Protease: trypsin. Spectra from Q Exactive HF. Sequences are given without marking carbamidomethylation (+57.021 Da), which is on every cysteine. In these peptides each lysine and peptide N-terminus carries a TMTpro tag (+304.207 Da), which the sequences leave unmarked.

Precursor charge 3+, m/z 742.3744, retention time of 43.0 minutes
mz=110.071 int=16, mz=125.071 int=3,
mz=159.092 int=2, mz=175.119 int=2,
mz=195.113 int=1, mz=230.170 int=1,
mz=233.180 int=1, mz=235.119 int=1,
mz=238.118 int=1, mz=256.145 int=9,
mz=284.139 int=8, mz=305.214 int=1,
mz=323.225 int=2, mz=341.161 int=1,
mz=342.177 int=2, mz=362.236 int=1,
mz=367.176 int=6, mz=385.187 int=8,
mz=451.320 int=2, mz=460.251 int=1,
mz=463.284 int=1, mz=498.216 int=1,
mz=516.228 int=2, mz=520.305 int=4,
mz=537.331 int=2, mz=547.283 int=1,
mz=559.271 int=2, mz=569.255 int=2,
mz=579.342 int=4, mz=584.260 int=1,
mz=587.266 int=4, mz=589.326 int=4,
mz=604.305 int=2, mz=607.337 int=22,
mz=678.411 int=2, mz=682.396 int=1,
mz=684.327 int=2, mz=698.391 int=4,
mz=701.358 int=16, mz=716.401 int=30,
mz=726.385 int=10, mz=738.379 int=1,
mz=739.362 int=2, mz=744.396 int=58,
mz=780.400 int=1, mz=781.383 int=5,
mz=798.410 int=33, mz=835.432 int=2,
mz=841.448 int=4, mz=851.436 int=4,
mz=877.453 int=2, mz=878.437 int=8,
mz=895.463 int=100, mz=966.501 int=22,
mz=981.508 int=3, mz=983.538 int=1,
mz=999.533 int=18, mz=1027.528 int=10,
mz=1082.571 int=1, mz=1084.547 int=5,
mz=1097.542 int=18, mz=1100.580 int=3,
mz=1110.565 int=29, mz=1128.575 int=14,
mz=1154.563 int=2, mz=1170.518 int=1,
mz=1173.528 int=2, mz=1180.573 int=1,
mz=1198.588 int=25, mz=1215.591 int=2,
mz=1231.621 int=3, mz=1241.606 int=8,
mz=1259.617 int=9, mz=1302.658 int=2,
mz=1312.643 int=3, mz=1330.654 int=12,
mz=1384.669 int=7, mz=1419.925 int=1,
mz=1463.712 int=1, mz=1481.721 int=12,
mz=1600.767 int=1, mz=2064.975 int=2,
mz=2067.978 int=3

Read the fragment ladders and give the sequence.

With m/z 742.3744 and charge 3+, the precursor has a neutral mass of 2224.101 Da.

The y ladder begins at 19.018 (water plus a proton) and is read from the C-terminus:
y1 175.119: +156.101 = R
y? 460.251: +285.132 = a gap that could be E + R, or V + W
y? 547.283: +87.032 = S
y? 604.305: +57.022 = G
y? 701.358: +97.053 = P
y? 798.410: +97.052 = P
y? 895.463: +97.053 = P
y? 966.501: +71.038 = A
y? 1097.542: +131.041 = M
y? 1198.588: +101.046 = T
y? 1384.669: +186.081 = W
y? 1481.721: +97.052 = P
Final y -> MH+: 743.39 = a stretch of undetermined residues

b fragments, read from the N-terminus, starting with one proton (1.007):
b1 362.236: +361.229 = G with the terminal +304.21
b2 463.284: +101.048 = T
b3 520.305: +57.021 = G
b4 607.337: +87.032 = S
b5 744.396: +137.059 = H
b6 841.448: +97.052 = P
b7 1027.528: +186.080 = W
b8 1128.575: +101.047 = T
b9 1259.617: +131.042 = M
b10 1330.654: +71.037 = A

These singly charged ions give only part of the sequence: GTGSHPWTMAPPPGS[gap 285.132]R.

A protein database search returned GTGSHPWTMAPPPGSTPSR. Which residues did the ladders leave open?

TPS weighs 285.132, for the gap of 285.132.
Peptide mass: 2224.102 Da (calculated).

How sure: secure
Peak identities:
mz,ion
895.463,y9+
744.396,b5+
798.410,y8+
716.401,a5+
1110.565,b8-H2O+
1198.588,y12+
607.337,b4+
966.501,y10+
1097.542,y11+
999.533,a7+
701.358,y7+
110.071,immonium H
1128.575,b8+
1481.721,y14+
1330.654,b10+
1027.528,b7+
726.385,b5-H2O+
256.145,internal-PW-CO
1259.617,b9+
1241.606,b9-H2O+
385.187,internal-PWT
878.437,y9-NH3+
284.139,internal-PW
1384.669,y13+
367.176,internal-PWT-H2O
781.383,y8-NH3+
587.266,internal-PWTMA
841.448,b6+
589.326,b4-H2O+
579.342,a4+
520.305,b3+
1312.643,b10-H2O+
1100.580,a8+
1231.621,a9+
516.228,internal-PWTM
604.305,y6+
877.453,y9-H2O+
175.119,y1+
684.327,y7-NH3+
159.092,immonium W
1302.658,a10+
342.177,y3-NH3+
235.119,internal-HP
463.284,b2+
305.214,intact tag
547.283,y5+
1180.573,y12-H2O+
362.236,b1+
780.400,y8-H2O+
1463.712,y14-H2O+
195.113,internal-PP
1600.767,y15-H2O+
460.251,y4+